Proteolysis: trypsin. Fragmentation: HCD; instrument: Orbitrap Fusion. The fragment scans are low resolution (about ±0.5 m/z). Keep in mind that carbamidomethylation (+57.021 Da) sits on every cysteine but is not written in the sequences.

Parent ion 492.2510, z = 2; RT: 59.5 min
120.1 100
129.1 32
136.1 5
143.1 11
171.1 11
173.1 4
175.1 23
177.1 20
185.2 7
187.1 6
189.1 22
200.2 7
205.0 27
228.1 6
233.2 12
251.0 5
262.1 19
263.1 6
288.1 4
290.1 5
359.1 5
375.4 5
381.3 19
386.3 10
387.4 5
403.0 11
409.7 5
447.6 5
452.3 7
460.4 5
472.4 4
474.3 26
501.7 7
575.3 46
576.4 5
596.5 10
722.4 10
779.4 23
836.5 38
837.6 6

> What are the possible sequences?
FGGFTALDR
Match probability: 0.99

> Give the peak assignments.
175.1 = y1, 177.1 = a2, 187.1 = b2-H2O, 205.0 = b2, 262.1 = b3, 288.1 = y5++, 290.1 = y2, 386.3 = y3-NH3, 403.0 = y3, 409.7 = y8-H2O++, 474.3 = y4, 575.3 = y5, 576.4 = y5 M+1, 722.4 = y6, 779.4 = y7, 836.5 = y8, 837.6 = y8 M+1

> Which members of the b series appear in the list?
b2 and b3.